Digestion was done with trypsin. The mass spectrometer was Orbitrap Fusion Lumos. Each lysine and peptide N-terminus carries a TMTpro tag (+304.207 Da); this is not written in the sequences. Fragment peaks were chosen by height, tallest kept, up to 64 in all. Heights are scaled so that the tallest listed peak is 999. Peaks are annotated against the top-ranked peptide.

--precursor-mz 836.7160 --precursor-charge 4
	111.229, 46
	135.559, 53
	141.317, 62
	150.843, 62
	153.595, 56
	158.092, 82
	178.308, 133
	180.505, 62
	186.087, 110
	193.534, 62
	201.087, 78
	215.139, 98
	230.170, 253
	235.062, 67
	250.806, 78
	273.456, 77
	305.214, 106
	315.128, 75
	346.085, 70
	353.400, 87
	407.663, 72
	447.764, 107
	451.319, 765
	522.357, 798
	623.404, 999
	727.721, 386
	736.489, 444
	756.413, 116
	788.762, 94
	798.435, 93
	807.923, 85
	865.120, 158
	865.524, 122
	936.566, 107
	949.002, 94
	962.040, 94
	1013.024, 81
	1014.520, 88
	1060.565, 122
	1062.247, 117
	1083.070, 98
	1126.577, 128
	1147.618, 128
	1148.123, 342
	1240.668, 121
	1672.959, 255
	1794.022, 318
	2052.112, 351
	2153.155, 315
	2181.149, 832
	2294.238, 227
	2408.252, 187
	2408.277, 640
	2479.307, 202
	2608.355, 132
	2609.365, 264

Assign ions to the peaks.
451.32 → y1
522.36 → y2
623.40 → y3
736.49 → y4
865.52 → y5
936.57 → y6
1794.02 → b10
962.04 → b11++
2052.11 → b12
2181.15 → b13
727.72 → b13+++
2294.24 → b14
1147.62 → b14++
2408.28 → b15
2479.31 → b16
2608.36 → b17
2153.16 → a13
158.09 → int(NA-CO)
186.09 → int(NA)
201.09 → int(AE)
215.14 → int(LT)
315.13 → int(NAE)
305.21 → intact tag
1148.12 → b14++ iso1
2609.37 → b17 iso1

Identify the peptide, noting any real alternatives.
IKELTERAEDEEEINAELTAK
Reliability: firm, 99%